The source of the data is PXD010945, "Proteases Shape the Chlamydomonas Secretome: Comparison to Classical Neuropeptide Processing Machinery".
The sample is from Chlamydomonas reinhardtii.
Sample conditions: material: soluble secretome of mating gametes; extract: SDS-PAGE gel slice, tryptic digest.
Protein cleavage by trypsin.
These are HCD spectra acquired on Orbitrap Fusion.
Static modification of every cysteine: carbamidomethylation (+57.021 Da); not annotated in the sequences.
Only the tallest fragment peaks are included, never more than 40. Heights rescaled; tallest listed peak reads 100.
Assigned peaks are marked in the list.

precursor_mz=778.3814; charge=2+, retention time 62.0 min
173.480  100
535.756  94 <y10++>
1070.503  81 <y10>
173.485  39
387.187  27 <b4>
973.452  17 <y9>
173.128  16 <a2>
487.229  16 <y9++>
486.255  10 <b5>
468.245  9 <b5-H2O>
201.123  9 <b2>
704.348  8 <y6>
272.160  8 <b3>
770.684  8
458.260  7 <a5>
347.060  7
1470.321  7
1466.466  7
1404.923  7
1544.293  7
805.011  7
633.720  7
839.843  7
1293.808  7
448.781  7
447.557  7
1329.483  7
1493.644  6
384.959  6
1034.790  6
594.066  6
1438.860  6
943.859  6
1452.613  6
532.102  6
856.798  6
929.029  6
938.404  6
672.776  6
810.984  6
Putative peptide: SLADVPPGDICAGQR 90%
Modifications: only the fixed ones
Theoretical neutral mass: 1554.7460 Da
Share of listed intensity explained: 50%
Bonds covered: 6 of 14
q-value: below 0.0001
Protein match: Low-CO2 inducible protein LCIC (LciC, Q75NZ1)
Location: 350-364
Organism: Chlamydomonas reinhardtii
Neutral mass: 1554.748 Da